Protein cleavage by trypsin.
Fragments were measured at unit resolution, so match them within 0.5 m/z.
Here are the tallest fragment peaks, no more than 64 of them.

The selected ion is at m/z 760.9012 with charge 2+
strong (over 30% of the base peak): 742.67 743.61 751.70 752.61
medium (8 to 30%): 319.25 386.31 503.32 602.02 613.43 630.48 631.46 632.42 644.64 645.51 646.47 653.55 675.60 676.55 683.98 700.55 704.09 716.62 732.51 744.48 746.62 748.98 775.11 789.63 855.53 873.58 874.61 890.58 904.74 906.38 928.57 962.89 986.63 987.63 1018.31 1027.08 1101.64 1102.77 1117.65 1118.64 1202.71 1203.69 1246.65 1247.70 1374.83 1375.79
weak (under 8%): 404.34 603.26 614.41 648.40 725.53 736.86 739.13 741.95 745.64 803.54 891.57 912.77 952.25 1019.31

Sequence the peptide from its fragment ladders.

The precursor, m/z 760.9012 with charge state 2+, has neutral mass 1519.788 Da.

y ions: C-terminus first, starting mass water plus a proton (19.018):
y? 404.34: +385.32 = a gap, left open
y? 503.32: +98.98 = V
y? 631.46: +128.14 = K/Q
y? 873.58: +242.12 = a gap consistent with E + L/I, or K/Q + N
y? 986.63: +113.05 = L/I
y? 1101.64: +115.01 = D
y? 1202.71: +101.07 = T
From the last y ion to the intact peptide (MH+): 318.09 = a gap, left open

The b-ion series, read from the N-terminus, with a start of 1.007 (one proton):
b? 319.25: +318.24 = a gap, left open
b? 648.40: +329.15 = a gap, left open
b? 890.58: +242.18 = a gap consistent with E + L/I, or K/Q + N
b? 1117.65: +227.07 = a gap consistent with A + R, or K/Q + V, or L/I + N
b? 1246.65: +129.00 = E
b? 1374.83: +128.18 = K/Q
Between the last b ion and the whole peptide (MH+ - H2O): 127.95 = K/Q

So far the sequence reads [318.24]TDL[242.18](K/Q)VE(K/Q)(K/Q), with masses in place of the unread parts. L stands for leucine or isoleucine, which have the same mass.

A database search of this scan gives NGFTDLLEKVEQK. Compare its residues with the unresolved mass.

NGF weighs 318.133, for the gap of 318.24.
LE weighs 242.127, for the gap of 242.18.
The peptide's calculated mass is 1519.788 Da.

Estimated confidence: 0.99
What each peak is: precursor-H2O^2 = 751.70, y5 = 631.46, y7 = 873.58, y8 = 986.63, y10 = 1202.71, b11 = 1246.65, y12^2 = 704.09, y10^2 = 602.02, y11^2 = 675.60, y4 = 503.32, b10 = 1117.65, y10 M+1 = 1203.69, b11 M+1 = 1247.70, y9 = 1101.64, b3 = 319.25, b8 = 890.58, y7 M+1 = 874.61, y5-H2O = 613.43, y5 M+1 = 632.42, y9 M+1 = 1102.77, b10 M+1 = 1118.64, y8 M+1 = 987.63, y7-H2O = 855.53, b12 = 1374.83, b8 M+1 = 891.57, y3 = 404.34, b6 = 648.40